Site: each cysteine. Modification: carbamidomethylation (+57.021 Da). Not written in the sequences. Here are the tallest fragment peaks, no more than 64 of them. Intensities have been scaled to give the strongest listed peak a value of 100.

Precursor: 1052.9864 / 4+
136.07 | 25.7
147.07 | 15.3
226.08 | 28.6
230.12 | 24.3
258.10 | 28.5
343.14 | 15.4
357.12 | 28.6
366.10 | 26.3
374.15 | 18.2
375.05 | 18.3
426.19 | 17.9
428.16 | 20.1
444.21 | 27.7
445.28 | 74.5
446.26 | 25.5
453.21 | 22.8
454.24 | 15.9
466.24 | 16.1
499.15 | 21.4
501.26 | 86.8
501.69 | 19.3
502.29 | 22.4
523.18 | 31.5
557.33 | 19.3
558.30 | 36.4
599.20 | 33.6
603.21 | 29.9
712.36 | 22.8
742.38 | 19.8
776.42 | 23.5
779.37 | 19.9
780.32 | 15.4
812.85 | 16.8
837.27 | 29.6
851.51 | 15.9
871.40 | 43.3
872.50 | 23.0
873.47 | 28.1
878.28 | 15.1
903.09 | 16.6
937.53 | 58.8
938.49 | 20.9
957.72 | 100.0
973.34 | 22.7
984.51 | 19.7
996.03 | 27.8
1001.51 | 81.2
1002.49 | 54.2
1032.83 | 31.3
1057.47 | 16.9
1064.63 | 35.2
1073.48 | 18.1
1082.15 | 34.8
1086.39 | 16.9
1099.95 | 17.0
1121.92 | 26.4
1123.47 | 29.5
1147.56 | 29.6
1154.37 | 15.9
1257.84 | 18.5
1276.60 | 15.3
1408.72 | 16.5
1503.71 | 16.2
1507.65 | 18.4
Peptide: LAPCPGSPNCVSSYSQDVEHGIASLSYDSEPQM[+15.9949]AIANLK
How sure: 90%
Alternative assignments: n/a
Modified residues: oxidation on M33; Chemical formula: C178H278N48O64S3; Calculated mass: 4207.9137 Da; Mass error: +0.7 ppm; Cleavages seen: 9 of 38; Precursor neutral mass: 4207.916 Da
Annotated peaks: 136.07 is imm Y; 147.07 is y1; 357.12 is y3-NH3; 374.15 is y3; 428.16 is y4-NH3; 445.28 is y4; 446.26 is y4 M+1; 501.26 is y9++; 558.30 is y5; 776.42 is y7; 878.28 is y24+++; 1001.51 is y9; 1002.49 is y9 M+1; 1121.92 is b21++; 1257.84 is b24++

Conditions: The biological material was derived from Trichodesmium erythraeum IMS101. Experimental condition: strain: IMS101. Digestion of the proteins employed trypsin. The instrument used was Orbitrap Fusion. Expect fragment mass errors of up to 0.5 m/z.